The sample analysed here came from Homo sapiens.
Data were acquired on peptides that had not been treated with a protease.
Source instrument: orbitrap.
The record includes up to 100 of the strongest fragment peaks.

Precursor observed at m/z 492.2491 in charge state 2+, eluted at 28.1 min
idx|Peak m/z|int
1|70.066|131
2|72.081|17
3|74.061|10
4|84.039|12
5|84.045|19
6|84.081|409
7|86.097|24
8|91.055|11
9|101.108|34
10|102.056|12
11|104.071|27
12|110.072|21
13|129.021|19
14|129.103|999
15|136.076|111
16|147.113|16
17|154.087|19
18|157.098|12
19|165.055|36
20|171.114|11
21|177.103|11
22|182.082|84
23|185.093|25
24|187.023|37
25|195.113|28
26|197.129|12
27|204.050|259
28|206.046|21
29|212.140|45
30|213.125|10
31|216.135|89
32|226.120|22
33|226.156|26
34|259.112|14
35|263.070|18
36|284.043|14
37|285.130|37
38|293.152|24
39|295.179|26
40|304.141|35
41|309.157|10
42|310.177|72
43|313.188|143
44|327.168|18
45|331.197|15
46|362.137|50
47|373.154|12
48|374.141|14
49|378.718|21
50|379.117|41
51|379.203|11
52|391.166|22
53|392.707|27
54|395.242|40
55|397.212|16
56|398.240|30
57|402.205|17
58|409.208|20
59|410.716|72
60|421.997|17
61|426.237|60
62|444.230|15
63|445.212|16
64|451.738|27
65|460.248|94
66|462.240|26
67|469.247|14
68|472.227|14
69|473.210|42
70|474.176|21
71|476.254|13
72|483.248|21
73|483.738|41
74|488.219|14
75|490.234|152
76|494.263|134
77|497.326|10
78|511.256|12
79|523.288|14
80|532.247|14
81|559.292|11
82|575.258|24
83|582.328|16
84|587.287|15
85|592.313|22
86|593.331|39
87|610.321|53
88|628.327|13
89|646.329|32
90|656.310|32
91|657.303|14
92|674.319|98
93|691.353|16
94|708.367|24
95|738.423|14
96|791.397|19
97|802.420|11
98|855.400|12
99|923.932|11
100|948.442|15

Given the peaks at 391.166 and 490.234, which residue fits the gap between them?
Delta = 99.068; match: valine (V) (residue mass 99.068).

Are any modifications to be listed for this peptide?
Yes. Mods: oxidation on M2.

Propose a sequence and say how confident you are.
  KM[Oxidation]DVPSKY (99%)

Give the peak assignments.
{"y1": 182.082, "y2": 310.177, "y3": 397.212, "y4": 494.263, "y5": 593.331, "y7": 855.400, "b3": 391.166, "b4": 490.234, "b5": 587.287, "b6": 674.319, "b7": 802.420, "y2-NH3": 293.152, "y3-H2O": 379.203, "y4-H2O": 476.254, "y7-CH4SO": 791.397, "b2-CH4SO": 212.140, "b2-NH3": 259.112, "b3-CH4SO": 327.168, "b3-H2O": 373.154, "b3-NH3": 374.141, "b4-CH4SO": 426.237, "b4-H2O": 472.227, "b4-NH3": 473.210, "b5-CH4SO": 523.288, "b6-CH4SO": 610.321, "b6-H2O": 656.310, "b7-H2O 2+": 392.707, "a1": 101.108, "a4": 462.240, "a5": 559.292, "a6": 646.329, "p-CH4SO 2+": 460.248, "p-H2O 2+": 483.248, "p-NH3 2+": 483.738, "int. PSK-H2O": 295.179, "int. PSK": 313.188, "int. M[Oxidation]DV": 362.137, "immonium P": 70.066, "immonium V": 72.081, "immonium K-NH3": 84.081, "immonium Y": 136.076}

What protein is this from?
Polycomb group RING finger protein 2 (PCGF2, P35227), residues 184 to 191.

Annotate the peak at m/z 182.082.
The peak at m/z 182.082 belongs to y1, i.e. the last residue (Y), charge 1+.